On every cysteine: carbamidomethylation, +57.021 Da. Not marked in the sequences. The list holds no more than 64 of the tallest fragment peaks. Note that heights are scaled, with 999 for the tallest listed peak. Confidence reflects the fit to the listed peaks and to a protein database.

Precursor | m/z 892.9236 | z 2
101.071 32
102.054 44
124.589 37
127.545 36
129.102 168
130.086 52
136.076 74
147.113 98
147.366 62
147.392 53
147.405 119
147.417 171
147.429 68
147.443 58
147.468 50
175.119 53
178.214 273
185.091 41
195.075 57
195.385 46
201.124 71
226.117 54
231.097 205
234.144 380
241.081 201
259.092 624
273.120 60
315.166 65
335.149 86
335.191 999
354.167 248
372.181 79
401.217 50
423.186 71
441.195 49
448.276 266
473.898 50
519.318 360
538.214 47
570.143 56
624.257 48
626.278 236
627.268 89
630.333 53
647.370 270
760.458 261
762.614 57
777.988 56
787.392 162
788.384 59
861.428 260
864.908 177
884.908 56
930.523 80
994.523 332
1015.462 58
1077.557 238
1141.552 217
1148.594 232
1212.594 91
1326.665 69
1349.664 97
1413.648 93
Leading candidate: EELSNAM(ox)SM(ox)IQAITSK, 0.99
Modifications: oxidation on M7 and oxidation on M9
Formula: C72H125N19O29S2
Calculated monoisotopic mass: 1783.8332 Da
Matched intensity: 70%
Cleavages seen: 12 of 15
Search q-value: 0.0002
Neutral mass: 1783.833 Da
Residues the ladder does not order: S4-N5, S8-M9
Fragment assignments: 335.191 y3 | 259.092 b2 | 234.144 y2 | 519.318 y5 | 994.523 y9 | 647.370 y6 | 448.276 y4 | 760.458 y7 | 354.167 b3-H2O | 1077.557 y10-CH4SO | 626.278 b6-H2O | 1148.594 y11-CH4SO | 1141.552 y10 | 231.097 a2 | 241.081 b2-H2O | 129.102 y1-H2O | 147.113 y1 | 1349.664 y13-CH4SO | 1413.648 y13 | 1212.594 y11 | 627.268 b6-NH3 | 930.523 y9-CH4SO | 372.181 b3 | 201.124 int(LS) | 315.166 int(LSN) | 273.120 int(SNA) | 130.086 y1-NH3 | 441.195 b4-H2O | 102.054 a1 | 101.071 immonium Q

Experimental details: Synthetic tryptic peptides representing human proteins were made in pools of about 1,000 peptides and measured by LC-MS/MS. Runs differ by peptide pool and by fragmentation method (HCD, CID, ETD, EThCD), to build a spectral library for deep-learning spectrum prediction. Sample details: run type: standard; material: synthetic tryptic peptide pool. Spectra were acquired by HCD fragmentation; the instrument was Orbitrap Fusion ETD. These are synthetic peptides, not a digest.